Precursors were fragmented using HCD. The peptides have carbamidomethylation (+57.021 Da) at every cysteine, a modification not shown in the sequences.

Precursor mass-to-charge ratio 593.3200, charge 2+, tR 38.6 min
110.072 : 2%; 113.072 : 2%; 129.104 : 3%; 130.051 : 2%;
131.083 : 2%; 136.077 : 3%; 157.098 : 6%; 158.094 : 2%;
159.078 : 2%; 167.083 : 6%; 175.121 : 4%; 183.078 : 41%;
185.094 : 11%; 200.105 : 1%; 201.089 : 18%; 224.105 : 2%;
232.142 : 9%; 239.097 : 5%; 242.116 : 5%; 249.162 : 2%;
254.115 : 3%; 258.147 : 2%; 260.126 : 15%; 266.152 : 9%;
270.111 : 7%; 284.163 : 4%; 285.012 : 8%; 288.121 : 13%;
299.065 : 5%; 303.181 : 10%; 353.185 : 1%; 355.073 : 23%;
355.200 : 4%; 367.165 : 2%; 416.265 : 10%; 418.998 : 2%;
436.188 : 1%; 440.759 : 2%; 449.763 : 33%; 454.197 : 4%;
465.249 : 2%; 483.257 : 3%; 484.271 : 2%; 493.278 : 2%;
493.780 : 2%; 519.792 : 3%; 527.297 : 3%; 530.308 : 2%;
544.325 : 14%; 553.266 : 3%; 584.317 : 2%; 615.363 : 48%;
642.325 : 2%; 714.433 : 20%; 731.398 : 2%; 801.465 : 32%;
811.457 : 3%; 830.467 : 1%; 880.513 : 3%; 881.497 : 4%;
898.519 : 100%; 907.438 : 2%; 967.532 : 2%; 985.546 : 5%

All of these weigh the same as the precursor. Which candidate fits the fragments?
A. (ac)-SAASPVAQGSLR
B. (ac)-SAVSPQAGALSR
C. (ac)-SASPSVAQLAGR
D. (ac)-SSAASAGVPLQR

C, namely (ac)-SASPSVAQLAGR. Count of matched b and y ions: 5 for A, 5 for B, 15 for C and 7 for D.

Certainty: high
Explained peaks:
b1 130.05
internal AS-CO 131.08
internal SP-CO 157.10
y1-NH3 158.09
internal AS 159.08
internal SP-H2O 167.08
y1 175.12
b2-H2O 183.08
internal SP 185.09
internal AQ 200.11
b2 201.09
y2 232.14
internal SVA 258.15
a3 260.13
internal PSV-H2O 266.15
b3-H2O 270.11
internal PSV 284.16
b3 288.12
y3 303.18
internal PSVA 355.20
b4-H2O 367.17
y4 416.27
y9-H2O++ 440.76
y9++ 449.76
b5-H2O 454.20
internal PSVAQ 483.26
y10-H2O++ 484.27
y10++ 493.28
y10++ M+1 493.78
y11-H2O++ 519.79
y5-NH3 527.30
y5 544.33
b6-H2O 553.27
precursor-H2O++ 584.32
y6 615.36
y7 714.43
y8 801.47
y9-H2O 880.51
y9-NH3 881.50
y9 898.52
y10-H2O 967.53
y10 985.55